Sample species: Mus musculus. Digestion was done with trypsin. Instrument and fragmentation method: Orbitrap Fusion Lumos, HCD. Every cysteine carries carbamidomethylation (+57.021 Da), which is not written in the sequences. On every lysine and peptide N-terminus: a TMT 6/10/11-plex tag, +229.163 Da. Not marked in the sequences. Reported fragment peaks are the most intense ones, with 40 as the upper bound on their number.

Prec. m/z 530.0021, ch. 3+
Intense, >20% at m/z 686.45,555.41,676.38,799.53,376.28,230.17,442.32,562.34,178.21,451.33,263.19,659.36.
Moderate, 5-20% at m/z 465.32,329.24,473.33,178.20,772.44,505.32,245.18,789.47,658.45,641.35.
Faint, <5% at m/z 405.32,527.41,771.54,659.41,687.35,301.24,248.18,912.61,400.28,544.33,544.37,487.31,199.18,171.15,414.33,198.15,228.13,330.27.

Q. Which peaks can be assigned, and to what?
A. y1 +K = 376.28 | y2 +E = 505.32 | y3 +G = 562.34 | y4 +N = 676.38 | y5 +L = 789.47 | b1 +V = 329.24 | b2 +I = 442.32 | b3 +I = 555.41 | b4 +M = 686.45 | b5 +I = 799.53 | b6 +L = 912.61 | y2-H2O = 487.31 | y3-H2O = 544.33 | y4-NH3 = 659.36 | y5-NH3 = 772.44 | a1 = 301.24 | a2 = 414.33 | a3 = 527.41 | a4 = 658.45 | a5 = 771.54 | int. LN = 228.13 | cleaved tag = 230.17

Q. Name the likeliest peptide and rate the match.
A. VIIMILNGEK (firm)

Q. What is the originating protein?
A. Coatomer subunit beta (Copb1, Q9JIF7), residues 45 to 54.

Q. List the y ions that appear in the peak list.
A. y1, y2, y3, y4 and y5.